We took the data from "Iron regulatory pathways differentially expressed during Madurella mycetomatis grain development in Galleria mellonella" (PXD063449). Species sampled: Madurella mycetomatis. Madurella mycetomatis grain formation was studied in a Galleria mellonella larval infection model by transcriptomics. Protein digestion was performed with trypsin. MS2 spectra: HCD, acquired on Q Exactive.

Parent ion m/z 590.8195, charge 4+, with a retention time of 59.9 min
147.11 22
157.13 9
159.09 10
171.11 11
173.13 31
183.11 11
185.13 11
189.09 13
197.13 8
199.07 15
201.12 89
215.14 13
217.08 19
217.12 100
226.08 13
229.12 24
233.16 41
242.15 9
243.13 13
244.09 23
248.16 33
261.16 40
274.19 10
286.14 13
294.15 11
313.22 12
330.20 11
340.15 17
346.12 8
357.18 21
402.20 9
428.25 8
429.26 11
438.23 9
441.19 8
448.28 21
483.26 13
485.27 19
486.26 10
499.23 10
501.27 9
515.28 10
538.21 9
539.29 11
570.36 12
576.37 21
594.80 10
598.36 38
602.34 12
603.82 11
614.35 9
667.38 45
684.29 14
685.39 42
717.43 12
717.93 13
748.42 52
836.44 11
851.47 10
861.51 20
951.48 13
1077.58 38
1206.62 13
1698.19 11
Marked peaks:
y1: 147.11
y2: 248.16
y4: 448.28
y5: 576.37
y7: 748.42
y8: 861.51
y10: 1077.58
y10(2+): 539.29
y11: 1206.62
y11(2+): 603.82
b3: 313.22
b4: 428.25
b5: 485.27
b6: 598.36
b7: 685.39
y3-17: 330.20
b2-17: 183.11
b7-18: 667.38
a6: 570.36
int LDG: 286.14
int ESE: 346.12
int IQD: 357.18
int GDKT: 402.20
Candidate sequences:
1. KALDGLSIQDLESEIGDKTVTK (99%)
Molecular formula: C101H174N26O38
Theoretical neutral mass: 2359.2482 Da
Mass error: +0.3 ppm
Cleavages seen: 13 of 21
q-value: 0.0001
Protein match: Phenylalanine--tRNA ligase alpha subunit (MMYC01_207074, A0A175VVS0)
Location: 88-109
Species: Madurella mycetomatis
Measured neutral mass: 2359.249 Da